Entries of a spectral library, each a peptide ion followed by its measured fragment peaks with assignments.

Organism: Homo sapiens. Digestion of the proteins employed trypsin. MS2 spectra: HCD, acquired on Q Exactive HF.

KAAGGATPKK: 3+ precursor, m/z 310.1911
70.066 90 P immonium
72.082 54
74.061 347 y1++
84.045 20
84.082 999 K-NH3 immonium
86.097 56
100.113 16
101.072 14
101.108 28 a1
102.092 23
115.087 103
129.067 33
129.103 470 y1-H2O
130.088 55 y1-NH3
131.082 15
140.108 110
143.082 82
147.113 112 y1
155.119 36
157.134 27
175.120 40
183.114 23 b2-NH3
183.150 66
186.088 22 internal AGG
186.635 64 y3++
226.156 149
237.160 18 y4++
244.167 25
246.157 22
247.641 21
256.157 17
257.126 24 internal AAGG
275.209 64 y2
292.181 22 y6-H2O++
298.513 70
300.691 88
304.189 20 precursor-H2O+++
304.516 28 precursor-NH3+++
320.695 17 y7-H2O++
328.164 18
329.698 25 y7++
331.236 23
343.199 32
354.254 18 y3-H2O
356.214 22 y8-H2O++
357.224 14 a5
361.187 18
365.223 31 y8++
368.193 54 b5-NH3
372.262 226 y3
383.218 15 b9-NH3++
385.220 82 b5
391.734 20 b9++
402.275 20
411.239 18
428.264 30 a6
433.275 28
439.230 48 b6-NH3
456.257 119 b6
473.311 40 y4
489.306 133
601.367 18 y6
640.384 44 y7-H2O
658.391 82 y7
Conf.: very strong, 99%

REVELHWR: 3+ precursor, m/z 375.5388
84.045 51 E-H2O immonium
84.082 400
86.097 999 L/I immonium
88.040 65
102.056 92 E immonium
110.072 295 H immonium
112.088 37 R-NH3 immonium
120.081 179
129.103 95
130.087 37
140.107 482
143.118 74
147.113 76
156.593 45
157.134 87
170.118 490
171.113 48
173.129 40
175.119 374 y1
183.101 74
188.128 105
192.111 60
199.181 37
201.125 49
209.104 38
215.140 86
248.653 38
249.633 180 y3++
286.180 86
296.160 66
303.262 36
306.174 54 y4++
312.179 187
314.171 158
315.206 67
334.727 32
349.683 51
357.225 40 a3
361.199 218 y2
369.534 45 precursor-H2O+++
383.215 498
385.220 103 b3
406.228 44
427.257 96
432.258 55
449.282 42
450.243 59
472.328 80
486.268 54 a4
496.298 107
498.258 160 y3
505.823 64
514.264 247 b4
579.326 119
583.359 48
593.296 38
599.355 44 a5
601.367 58
611.325 133
627.345 98 b5
629.318 81
650.365 68
696.442 49
698.360 143
Conf.: very strong, 98%

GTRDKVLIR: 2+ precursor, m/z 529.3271
84.045 108
84.081 662 K-NH3 immonium
86.061 120
86.097 274 L/I immonium
102.055 520
110.072 92
114.055 461
115.087 146
129.103 291
130.087 115
132.326 118
136.076 297
140.107 999
147.113 214
156.077 131
157.134 265
175.119 998 y1
187.145 178
201.123 117
215.138 146
229.120 80
243.098 556
270.218 811
288.204 91 y2
295.130 120
296.132 198
298.213 135
313.141 163
314.139 152
315.180 82 b3
331.237 210
333.188 86
342.166 183
349.714 87
402.245 142
408.252 306
428.277 87
430.204 191 b4
459.332 131
463.769 261
469.216 459
472.776 160
489.797 302
499.306 191
507.210 83
507.317 183
511.808 127
520.324 325 precursor-H2O++
520.816 930 precursor-NH3++
526.253 163
570.362 99
587.389 189
628.455 199 y5
631.313 152
698.420 151
716.433 441
742.338 168
743.482 204 y6
759.377 556
770.452 340 b7
815.501 280
855.549 163 a8
872.469 121
883.538 227 b8
Conf.: strong, 90%

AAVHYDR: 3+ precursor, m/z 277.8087
60.057 12
70.066 84
72.082 281 V immonium
84.081 24
86.097 41
110.072 398 H immonium
112.087 27 R-NH3 immonium
114.092 14
115.087 193 a2
116.071 11
120.081 39
129.102 16
136.076 72 Y immonium
138.067 15
143.083 45 b2
143.118 296 internal AV-CO
149.024 36
158.093 18 y1-NH3
166.061 66
171.114 47 internal AV
171.149 22
175.120 243 y1
181.073 21
205.120 29
209.068 20
209.140 33 internal VH-CO
219.507 12
220.109 37
232.142 16
237.135 80 internal VH
248.647 12
259.192 46
260.115 10
273.139 11
290.149 56 y2
295.639 999 y4++
301.131 33 internal HY
303.233 12
308.173 57 internal AVH
345.173 103 y5++
345.225 21
350.167 12
354.128 14
355.130 20
356.126 10
363.172 42
380.693 80 y6++
409.232 24
416.157 20 internal HYD
434.168 11
436.184 11 y3-NH3
453.210 415 y3
455.204 20
456.293 17
573.248 19 y4-NH3
590.270 202 y4
Conf.: very strong, 99%

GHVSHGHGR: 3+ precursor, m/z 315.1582
70.066 140
72.082 392 V immonium
84.082 356
100.113 78
110.072 813 H immonium
112.088 47 R-NH3 immonium
122.072 215
126.092 120
129.103 310
130.087 53
140.107 209
143.118 98
147.113 80
150.067 175
159.113 48 internal VS-CO
166.062 55
167.093 549 a2
171.113 48
175.120 146 y1
178.062 425
185.104 330 y3++
187.109 43 internal VS
195.088 999 b2
196.095 180
197.105 73 internal SH-CO
209.140 66
213.615 270 y4++
217.120 146
225.099 149 internal SH
228.112 43
231.117 69
232.141 329 y2
235.640 57
242.151 49
244.167 53
245.630 369
259.628 170 b5++
261.156 52
276.148 48 b3-H2O
282.144 623 y5++
294.157 117 b3
296.151 557 y8+++
299.137 85
303.252 44
303.480 76
306.157 61 internal HVS-H2O
308.142 51
324.167 49 internal HVS
325.660 505 y6++
366.190 69 y7-H2O++
369.200 287 y3
372.188 86
375.195 380 y7++
381.190 70 b4
389.216 58
391.183 48
409.196 44 y4-NH3
426.222 778 y4
432.260 89
459.294 45
461.275 75
530.333 102
563.282 118 y5
650.313 79 y6
Conf.: very strong, 99%

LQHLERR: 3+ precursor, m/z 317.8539
70.066 233
72.082 39
74.061 38
84.082 135
86.097 816 L/I immonium
104.053 76
110.072 100 H immonium
112.087 70 R-NH3 immonium
114.091 35
115.087 28
116.071 26
120.081 989
129.103 226
130.086 45
130.098 38
131.118 105
133.076 999
136.076 279
140.107 102
147.113 67
158.092 38 y1-NH3
175.119 271 y1
177.102 59
183.114 49
203.139 46
204.143 68
205.097 68
207.113 104
225.123 27 b2-NH3
235.108 26
246.156 261
249.098 54
274.486 29
286.152 42
287.178 27 y4++
300.182 35
301.201 54
303.177 113
306.175 65
311.507 33
331.218 55 y2
347.194 59 y5-NH3++
355.707 326 y5++
361.184 28
371.215 30
375.236 120
385.219 34
397.220 49
399.235 38 internal LER
402.252 127
402.712 60
405.254 34
410.730 103 y6-H2O++
411.224 266 y6-NH3++
419.736 230 y6++
432.219 70
462.284 31
473.282 107
487.300 116
489.242 366
503.331 67
519.321 38
520.316 102
556.320 39 y4-NH3
Conf.: very strong, 99%